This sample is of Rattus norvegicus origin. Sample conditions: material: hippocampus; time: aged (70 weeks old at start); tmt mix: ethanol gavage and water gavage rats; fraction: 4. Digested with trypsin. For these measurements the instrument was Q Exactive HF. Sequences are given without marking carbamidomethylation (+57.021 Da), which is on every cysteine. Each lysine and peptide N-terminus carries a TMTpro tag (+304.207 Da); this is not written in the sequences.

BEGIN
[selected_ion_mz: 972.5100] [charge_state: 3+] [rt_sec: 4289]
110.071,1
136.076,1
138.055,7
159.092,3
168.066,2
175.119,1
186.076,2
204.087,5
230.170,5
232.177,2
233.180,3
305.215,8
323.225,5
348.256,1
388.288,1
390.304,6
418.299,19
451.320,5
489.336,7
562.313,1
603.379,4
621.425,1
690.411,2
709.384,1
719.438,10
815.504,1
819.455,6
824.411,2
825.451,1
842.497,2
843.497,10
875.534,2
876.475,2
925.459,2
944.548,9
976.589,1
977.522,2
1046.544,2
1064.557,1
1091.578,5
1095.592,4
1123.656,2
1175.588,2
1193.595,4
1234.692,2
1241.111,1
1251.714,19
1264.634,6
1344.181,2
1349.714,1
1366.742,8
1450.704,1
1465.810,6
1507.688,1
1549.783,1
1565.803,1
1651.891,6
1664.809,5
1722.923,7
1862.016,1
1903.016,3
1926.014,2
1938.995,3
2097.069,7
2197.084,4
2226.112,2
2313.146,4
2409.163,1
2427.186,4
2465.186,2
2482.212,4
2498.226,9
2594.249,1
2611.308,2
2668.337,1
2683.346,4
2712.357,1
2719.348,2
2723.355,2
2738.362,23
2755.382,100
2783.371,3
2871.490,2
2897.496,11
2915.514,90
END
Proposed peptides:
#1 LANSEGTSEAWVDQFTRPGNK - 99%
Modifications: only the fixed ones
Chemical formula: C115[13C]14H201N31[15N]4O41
Share of listed intensity explained: 53%
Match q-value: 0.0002
Species: Rattus norvegicus
Residues the ladder does not order: P18-N20
Peak labels: y1 (451.320), y4 (719.438), y5 (875.534), y6 (976.589), y7 (1123.656), y8 (1251.714), y9 (1366.742), y10 (1465.810), y11 (1651.891), y12 (1722.923), y14 (1938.995), y16 (2097.069), y17 (2226.112), y18 (2313.146), y19 (2427.186), y20 (2498.226), b1 (418.299), b2 (489.336), b3 (603.379), b4 (690.411), b5 (819.455), b6 (876.475), b7 (977.522), b8 (1064.557), b9 (1193.595), b10 (1264.634), b11 (1450.704), b12 (1549.783), b13 (1664.809), b17 (2197.084), b20 (2465.186), y8-NH3 (1234.692), y9-NH3 (1349.714), y19-H2O (2409.163), y20-NH3²⁺ (1241.111), b8-H2O (1046.544), b9-H2O (1175.588), a1 (390.304), parent (2915.514), W immonium (159.092), whole tag (305.215)